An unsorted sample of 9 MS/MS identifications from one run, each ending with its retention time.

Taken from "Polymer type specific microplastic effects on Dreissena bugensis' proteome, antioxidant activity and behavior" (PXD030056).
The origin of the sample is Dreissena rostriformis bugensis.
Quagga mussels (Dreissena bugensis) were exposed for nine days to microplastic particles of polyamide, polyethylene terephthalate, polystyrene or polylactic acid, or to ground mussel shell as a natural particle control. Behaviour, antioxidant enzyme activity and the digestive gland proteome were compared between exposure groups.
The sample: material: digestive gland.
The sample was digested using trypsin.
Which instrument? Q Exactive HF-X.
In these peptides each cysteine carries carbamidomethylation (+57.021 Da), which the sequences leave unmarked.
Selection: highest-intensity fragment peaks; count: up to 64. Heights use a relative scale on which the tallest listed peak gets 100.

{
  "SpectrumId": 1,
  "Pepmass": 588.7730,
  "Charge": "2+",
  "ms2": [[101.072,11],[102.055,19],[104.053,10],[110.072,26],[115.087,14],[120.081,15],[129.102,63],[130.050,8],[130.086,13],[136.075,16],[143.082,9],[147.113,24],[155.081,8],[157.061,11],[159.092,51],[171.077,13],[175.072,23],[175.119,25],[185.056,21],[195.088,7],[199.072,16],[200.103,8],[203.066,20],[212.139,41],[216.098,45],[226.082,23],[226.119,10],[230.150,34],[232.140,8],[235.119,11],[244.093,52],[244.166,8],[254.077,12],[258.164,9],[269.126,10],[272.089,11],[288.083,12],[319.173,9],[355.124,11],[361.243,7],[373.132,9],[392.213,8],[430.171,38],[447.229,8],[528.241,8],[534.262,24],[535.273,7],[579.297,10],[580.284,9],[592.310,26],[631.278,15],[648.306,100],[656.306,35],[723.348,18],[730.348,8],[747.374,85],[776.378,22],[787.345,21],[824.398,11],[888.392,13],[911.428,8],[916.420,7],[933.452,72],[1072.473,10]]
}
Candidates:
1. NEWVNSQSGR (almost certain, 99%)
Annotation: y1 = 175.119, y2 = 232.140, y3 = 319.173, y4 = 447.229, y5 = 534.262, y6 = 648.306, y7 = 747.374, y8 = 933.452, b2 = 244.093, b3 = 430.171, y6-NH3 = 631.278, y7-NH3 = 730.348, y8-NH3 = 916.420, b2-H2O = 226.082, a2 = 216.098, immonium Q = 101.072, immonium E = 102.055, immonium W = 159.092
tR = 42.7 min

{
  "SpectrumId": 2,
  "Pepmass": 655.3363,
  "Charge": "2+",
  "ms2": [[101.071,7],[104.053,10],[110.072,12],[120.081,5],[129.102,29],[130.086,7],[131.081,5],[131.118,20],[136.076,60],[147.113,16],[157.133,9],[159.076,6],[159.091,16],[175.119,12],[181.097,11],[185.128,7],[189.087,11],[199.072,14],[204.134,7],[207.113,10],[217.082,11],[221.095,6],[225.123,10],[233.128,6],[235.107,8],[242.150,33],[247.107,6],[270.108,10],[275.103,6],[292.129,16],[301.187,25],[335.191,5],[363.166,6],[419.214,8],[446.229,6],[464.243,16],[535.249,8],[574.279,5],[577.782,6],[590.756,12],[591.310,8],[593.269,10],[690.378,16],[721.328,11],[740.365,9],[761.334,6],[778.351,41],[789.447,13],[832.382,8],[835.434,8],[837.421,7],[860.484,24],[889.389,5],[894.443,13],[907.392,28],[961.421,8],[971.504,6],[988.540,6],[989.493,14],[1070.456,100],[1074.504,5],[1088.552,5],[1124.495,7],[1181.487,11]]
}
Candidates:
1. SAYQAVVQQTSK (almost certain, 99%)
Annotation: y1 = 147.113, y3 = 335.191, y5 = 591.310, y6 = 690.378, y7 = 789.447, y8 = 860.484, y9 = 988.540, b2 = 159.076, y1-H2O = 129.102, y1-NH3 = 130.086, y4-NH3 = 446.229, y5-NH3 = 574.279, a2 = 131.081, internal AYQ = 363.166, immonium Q = 101.071, immonium Y = 136.076
tR = 52.4 min

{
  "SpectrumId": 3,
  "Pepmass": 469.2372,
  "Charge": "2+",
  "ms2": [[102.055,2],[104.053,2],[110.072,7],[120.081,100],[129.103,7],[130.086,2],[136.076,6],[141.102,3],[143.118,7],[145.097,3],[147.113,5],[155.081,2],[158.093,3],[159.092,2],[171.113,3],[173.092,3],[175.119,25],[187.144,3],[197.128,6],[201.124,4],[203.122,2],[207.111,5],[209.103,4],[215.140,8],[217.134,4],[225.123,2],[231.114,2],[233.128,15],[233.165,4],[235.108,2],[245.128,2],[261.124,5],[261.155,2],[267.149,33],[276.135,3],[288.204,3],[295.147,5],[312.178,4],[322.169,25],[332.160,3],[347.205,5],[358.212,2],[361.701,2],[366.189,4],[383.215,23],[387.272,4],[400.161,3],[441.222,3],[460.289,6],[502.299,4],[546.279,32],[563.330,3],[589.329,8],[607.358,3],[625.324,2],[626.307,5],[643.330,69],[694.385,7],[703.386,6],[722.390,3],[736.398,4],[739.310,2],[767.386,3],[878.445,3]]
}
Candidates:
1. FFPYAHR (almost certain, 98%)
Annotation: y1 = 175.119, y2 = 312.178, y3 = 383.215, y4 = 546.279, y5 = 643.330, y5++ = 322.169, b2 = 295.147, y1-NH3 = 158.093, y3-NH3 = 366.189, a2 = 267.149, internal YA-CO = 207.111, internal AH = 209.103, internal FP-CO = 217.134, internal PY-CO = 233.128, internal YA = 235.108, internal FP = 245.128, internal PY = 261.124, internal PYA = 332.160, immonium H = 110.072, immonium F = 120.081, immonium Y = 136.076
tR = 80.0 min

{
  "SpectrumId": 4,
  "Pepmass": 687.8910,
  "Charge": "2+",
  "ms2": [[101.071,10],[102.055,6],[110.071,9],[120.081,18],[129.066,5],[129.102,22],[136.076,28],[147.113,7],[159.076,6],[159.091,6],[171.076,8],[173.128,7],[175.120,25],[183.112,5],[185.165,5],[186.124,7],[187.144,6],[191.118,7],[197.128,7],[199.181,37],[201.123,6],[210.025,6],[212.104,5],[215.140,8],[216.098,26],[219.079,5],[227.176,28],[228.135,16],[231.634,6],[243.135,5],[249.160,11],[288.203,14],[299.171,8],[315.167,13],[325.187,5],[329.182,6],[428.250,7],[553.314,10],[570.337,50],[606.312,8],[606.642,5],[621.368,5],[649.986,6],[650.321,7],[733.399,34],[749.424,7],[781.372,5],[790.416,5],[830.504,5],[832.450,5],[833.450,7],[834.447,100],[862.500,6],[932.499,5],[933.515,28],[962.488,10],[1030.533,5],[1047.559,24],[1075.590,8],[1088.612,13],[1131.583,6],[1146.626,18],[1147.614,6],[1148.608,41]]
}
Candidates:
1. ILTNVTYPNLAR (almost certain, 99%)
Annotation: y1 = 175.120, y5 = 570.337, y6 = 733.399, y7 = 834.447, y8 = 933.515, y9 = 1047.559, y10 = 1148.608, b2 = 227.176, y5-NH3 = 553.314, y9-NH3 = 1030.533, y10-NH3 = 1131.583, a2 = 199.181, internal VT-CO = 173.128, internal VT-H2O = 183.112, internal LT-CO = 187.144, internal LT-H2O = 197.128, internal VT = 201.123, internal PN = 212.104, internal LT = 215.140, internal TN = 216.098, internal NL = 228.135, internal NLA = 299.171, internal TNV = 315.167, internal PNL = 325.187, internal LTN = 329.182, internal LTNV = 428.250, immonium Y = 136.076
tR = 88.5 min

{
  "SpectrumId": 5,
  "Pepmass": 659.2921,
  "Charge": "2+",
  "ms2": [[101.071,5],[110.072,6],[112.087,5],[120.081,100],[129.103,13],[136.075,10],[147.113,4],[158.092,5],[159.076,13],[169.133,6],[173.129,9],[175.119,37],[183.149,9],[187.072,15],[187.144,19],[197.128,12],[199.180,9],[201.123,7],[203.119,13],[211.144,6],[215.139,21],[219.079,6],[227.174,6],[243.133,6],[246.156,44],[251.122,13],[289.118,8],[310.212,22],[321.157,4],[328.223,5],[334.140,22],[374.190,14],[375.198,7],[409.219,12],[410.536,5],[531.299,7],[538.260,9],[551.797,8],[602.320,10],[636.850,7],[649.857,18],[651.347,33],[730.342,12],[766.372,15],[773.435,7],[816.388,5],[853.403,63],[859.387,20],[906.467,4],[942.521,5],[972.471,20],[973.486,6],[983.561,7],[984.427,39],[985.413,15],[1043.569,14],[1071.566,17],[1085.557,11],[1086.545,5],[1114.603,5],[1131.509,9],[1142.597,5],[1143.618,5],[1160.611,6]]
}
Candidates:
1. DAFMSDLEAYR (almost certain, 99%)
Annotation: y1 = 175.119, y3 = 409.219, y4 = 538.260, y5 = 651.347, y6 = 766.372, y7 = 853.403, y8 = 984.427, y9 = 1131.509, b2 = 187.072, b3 = 334.140, y1-NH3 = 158.092, y2-NH3 = 321.157, a2 = 159.076, internal LE-CO = 215.139, internal MS = 219.079, internal LE = 243.133, immonium R-NH3 = 112.087, immonium F = 120.081, immonium Y = 136.075
tR = 113.9 min

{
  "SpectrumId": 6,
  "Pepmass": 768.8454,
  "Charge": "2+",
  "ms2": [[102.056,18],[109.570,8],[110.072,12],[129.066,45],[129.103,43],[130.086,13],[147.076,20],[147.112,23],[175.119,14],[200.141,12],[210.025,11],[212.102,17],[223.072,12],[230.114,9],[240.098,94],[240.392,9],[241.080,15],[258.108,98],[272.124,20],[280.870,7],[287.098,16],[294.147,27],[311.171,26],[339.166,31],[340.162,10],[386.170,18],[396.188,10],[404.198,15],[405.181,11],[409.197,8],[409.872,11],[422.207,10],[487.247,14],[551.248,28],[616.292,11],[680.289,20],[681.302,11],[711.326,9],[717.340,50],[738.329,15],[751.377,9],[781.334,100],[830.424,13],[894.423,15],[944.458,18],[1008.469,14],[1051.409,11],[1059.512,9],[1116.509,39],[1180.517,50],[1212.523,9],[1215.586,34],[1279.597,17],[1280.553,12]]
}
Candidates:
1. EQVGDNITEQ(+0.98)QM(+15.99)K (highly likely, 95%)
Annotation: y1 = 147.112, y2 = 294.147, y3 = 422.207, y4 = 551.248, y5 = 680.289, y6 = 781.334, y7 = 894.423, y8 = 1008.469, y10 = 1180.517, y11 = 1279.597, b2 = 258.108, y1-H2O = 129.103, y1-NH3 = 130.086, y3-H2O = 404.198, y3-NH3 = 405.181, y5-CH4SO = 616.292, y6-CH4SO = 717.340, y7-CH4SO = 830.424, y10-CH4SO = 1116.509, y11-CH4SO = 1215.586, b2-H2O = 240.098, b2-NH3 = 241.080, b3-H2O = 339.166, b4-H2O = 396.188, b7-H2O = 738.329, a1 = 102.056, a2 = 230.114, internal VGD = 272.124, internal GDN = 287.098, internal VGDN = 386.170
tR = 47.4 min

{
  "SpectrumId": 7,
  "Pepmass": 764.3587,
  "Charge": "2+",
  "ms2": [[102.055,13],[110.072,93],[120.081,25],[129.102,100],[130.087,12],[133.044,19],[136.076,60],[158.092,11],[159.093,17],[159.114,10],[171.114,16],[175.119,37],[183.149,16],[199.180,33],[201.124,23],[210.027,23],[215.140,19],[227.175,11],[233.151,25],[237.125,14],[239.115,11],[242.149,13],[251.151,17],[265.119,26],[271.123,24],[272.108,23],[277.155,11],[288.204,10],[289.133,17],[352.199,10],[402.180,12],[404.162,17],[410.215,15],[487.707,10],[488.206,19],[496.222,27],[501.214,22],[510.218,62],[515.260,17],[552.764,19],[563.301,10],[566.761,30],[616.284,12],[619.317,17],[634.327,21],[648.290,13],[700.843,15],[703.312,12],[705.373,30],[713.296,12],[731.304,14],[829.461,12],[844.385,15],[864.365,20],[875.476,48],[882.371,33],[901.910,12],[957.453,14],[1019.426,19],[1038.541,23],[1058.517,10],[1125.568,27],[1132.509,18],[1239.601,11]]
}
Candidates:
1. CKDDVYTHLYTL (almost certain, 98%)
Annotation: y2 = 233.151, y10 = 1239.601, b2 = 289.133, b3 = 404.162, b7 = 882.371, b8 = 1019.426, b8++ = 510.218, b9 = 1132.509, b9++ = 566.761, b10++ = 648.290, y2-H2O = 215.140, b2-H2O = 271.123, b2-NH3 = 272.108, b7-H2O = 864.365, b8-H2O++ = 501.214, a1 = 133.044, internal THL = 352.199, internal YTH = 402.180, internal YTHL = 515.260, immonium H = 110.072, immonium Y = 136.076
tR = 88.2 min

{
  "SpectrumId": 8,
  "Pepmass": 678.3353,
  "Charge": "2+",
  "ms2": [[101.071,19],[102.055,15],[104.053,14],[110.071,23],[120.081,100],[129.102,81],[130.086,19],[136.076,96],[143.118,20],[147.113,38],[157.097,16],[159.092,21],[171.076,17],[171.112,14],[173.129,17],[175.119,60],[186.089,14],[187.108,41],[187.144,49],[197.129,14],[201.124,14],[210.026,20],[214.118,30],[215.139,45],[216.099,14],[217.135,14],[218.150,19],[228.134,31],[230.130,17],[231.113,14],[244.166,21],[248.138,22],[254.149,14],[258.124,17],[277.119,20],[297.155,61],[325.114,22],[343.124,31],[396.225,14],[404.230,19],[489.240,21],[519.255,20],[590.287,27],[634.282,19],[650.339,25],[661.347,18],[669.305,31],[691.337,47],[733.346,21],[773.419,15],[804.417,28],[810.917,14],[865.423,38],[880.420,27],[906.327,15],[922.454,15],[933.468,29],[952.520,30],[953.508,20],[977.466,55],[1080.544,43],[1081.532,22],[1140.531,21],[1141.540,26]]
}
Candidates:
1. QFFELTAENTR (almost certain, 99%)
Annotation: y1 = 175.119, y4 = 519.255, y5 = 590.287, y6 = 691.337, y7 = 804.417, y8 = 933.468, y9 = 1080.544, b2-H2O = 258.124, a1 = 101.071, a2 = 248.138, immonium E = 102.055, immonium F = 120.081
tR = 90.7 min

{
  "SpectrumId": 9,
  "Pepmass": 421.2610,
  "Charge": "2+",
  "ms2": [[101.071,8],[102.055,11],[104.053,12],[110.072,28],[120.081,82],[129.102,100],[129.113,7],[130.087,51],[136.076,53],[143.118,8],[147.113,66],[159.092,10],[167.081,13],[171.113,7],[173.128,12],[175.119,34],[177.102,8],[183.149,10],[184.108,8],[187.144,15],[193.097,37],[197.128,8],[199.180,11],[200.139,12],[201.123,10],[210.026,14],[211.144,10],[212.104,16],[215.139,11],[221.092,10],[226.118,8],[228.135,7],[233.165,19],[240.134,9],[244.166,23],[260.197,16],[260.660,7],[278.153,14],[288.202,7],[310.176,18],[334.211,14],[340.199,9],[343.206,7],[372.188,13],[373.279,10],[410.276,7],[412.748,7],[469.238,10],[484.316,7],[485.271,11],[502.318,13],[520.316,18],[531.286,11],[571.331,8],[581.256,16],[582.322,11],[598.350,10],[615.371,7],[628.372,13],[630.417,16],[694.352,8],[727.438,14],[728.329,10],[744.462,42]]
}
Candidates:
1. PNKELLK (almost certain, 99%)
Annotation: y1 = 147.113, y2 = 260.197, y3 = 373.279, y4 = 502.318, y5 = 630.417, y6 = 744.462, b2 = 212.104, b3 = 340.199, b4 = 469.238, b5 = 582.322, y1-H2O = 129.102, y1-NH3 = 130.087, y4-H2O = 484.316, y6-NH3 = 727.438, b4-H2O++ = 226.118, a2 = 184.108, parent-NH3++ = 412.748, internal NKE = 372.188, internal NKEL = 485.271, immonium E = 102.055
tR = 55.8 min